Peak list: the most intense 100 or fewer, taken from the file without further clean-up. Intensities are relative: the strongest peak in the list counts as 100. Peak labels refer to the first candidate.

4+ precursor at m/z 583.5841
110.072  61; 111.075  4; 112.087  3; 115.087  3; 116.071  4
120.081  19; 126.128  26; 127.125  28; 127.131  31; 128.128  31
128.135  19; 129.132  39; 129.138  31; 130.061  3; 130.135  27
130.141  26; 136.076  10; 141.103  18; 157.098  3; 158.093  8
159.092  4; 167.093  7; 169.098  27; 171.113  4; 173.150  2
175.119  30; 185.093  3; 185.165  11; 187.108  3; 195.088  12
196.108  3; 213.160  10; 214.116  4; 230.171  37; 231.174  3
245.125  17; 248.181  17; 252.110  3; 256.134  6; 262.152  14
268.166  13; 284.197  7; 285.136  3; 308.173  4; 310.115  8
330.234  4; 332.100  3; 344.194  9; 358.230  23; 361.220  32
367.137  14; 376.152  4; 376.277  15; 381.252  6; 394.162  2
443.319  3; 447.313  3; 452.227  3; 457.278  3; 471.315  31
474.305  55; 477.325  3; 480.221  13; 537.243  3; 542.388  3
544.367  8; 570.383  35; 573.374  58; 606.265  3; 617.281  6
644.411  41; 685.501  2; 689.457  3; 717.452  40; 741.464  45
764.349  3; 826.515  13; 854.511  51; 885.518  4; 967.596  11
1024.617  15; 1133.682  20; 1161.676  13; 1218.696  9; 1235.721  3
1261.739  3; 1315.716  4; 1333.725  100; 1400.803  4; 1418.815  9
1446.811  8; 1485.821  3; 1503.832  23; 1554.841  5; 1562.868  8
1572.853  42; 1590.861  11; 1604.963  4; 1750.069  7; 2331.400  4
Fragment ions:
* 110.072 = imm(H)
* 111.075 = imm(H) isotope
* 112.087 = imm(R-NH3)
* 120.081 = imm(F)
* 126.128 = reporter
* 127.125 = reporter
* 127.131 = reporter
* 128.128 = reporter
* 128.135 = reporter
* 129.132 = reporter
* 129.138 = reporter
* 130.135 = reporter
* 130.141 = reporter
* 141.103 = int(PA-CO)
* 157.098 = int(SP-CO)
* 158.093 = y1-NH3
* 167.093 = int(GH-CO)
* 169.098 = int(PA)
* 171.113 = int(IG)
* 175.119 = y1
* 185.093 = int(SP)
* 185.165 = int(LV-CO)
* 187.108 = int(VS)
* 195.088 = int(GH)
* 213.160 = int(LV)
* 230.171 = whole tag
* 231.174 = whole tag isotope
* 245.125 = y2-NH3
* 252.110 = int(GHG)
* 262.152 = y2
* 268.166 = int(PAV)
* 284.197 = int(AVL)
* 285.136 = int(FH)
* 308.173 = int(HIG)
* 310.115 = int(HGD)
* 330.234 = a1
* 344.194 = y3-NH3
* 358.230 = b1
* 361.220 = y3
* 367.137 = int(GHGD)
* 381.252 = int(PAVL)
* 443.319 = a2
* 457.278 = y4-NH3
* 471.315 = b2
* 474.305 = y4
* 542.388 = a3
* 570.383 = b3
* 573.374 = y5
* 644.411 = y6
* 689.457 = a4
* 717.452 = b4
* 741.464 = y7
* 826.515 = a5
* 854.511 = b5
* 885.518 = y9
* 967.596 = b6
* 1024.617 = b7
* 1133.682 = a8
* 1161.676 = b8
* 1218.696 = b9
* 1315.716 = b10-H2O
* 1333.725 = b10
* 1418.815 = a11
* 1446.811 = b11
* 1485.821 = b12-H2O
* 1503.832 = b12
* 1562.868 = a13
* 1572.853 = b13-H2O
* 1590.861 = b13
Best match: [+229.1629]-QLVFHIGHGDLGSPAVLVSR
Chance of being right: 99%
Mods: a TMT 6/10/11-plex tag on the N-terminus
Formula: C103[13C]4H172N29[15N]O28
Explained intensity: 89%
Bonds covered: 19 of 19
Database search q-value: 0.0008
Source protein: GDH/6PGL endoplasmic bifunctional protein (H6PD, O95479)
Species: Homo sapiens
Observed mass: 2330.307 Da
Order not fixed by the main ion series: none

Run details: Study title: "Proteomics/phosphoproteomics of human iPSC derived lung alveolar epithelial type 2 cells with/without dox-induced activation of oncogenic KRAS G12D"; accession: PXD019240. The material is from Homo sapiens. Recorded for this sample: strain: iPSC line with NKX2-1 GFP and SFTPC tdTomato reporters; material: iPSC-derived alveolar epithelial type 2 cells; genotype: doxycycline-inducible KRAS G12D in AAVS1; extract: whole proteome; tmt mix: doxycycline vs vehicle. Peptides were generated by digestion with trypsin. Tandem mass spectra were obtained on Q Exactive HF-X. Note that fragments of known charge are reported as if singly charged.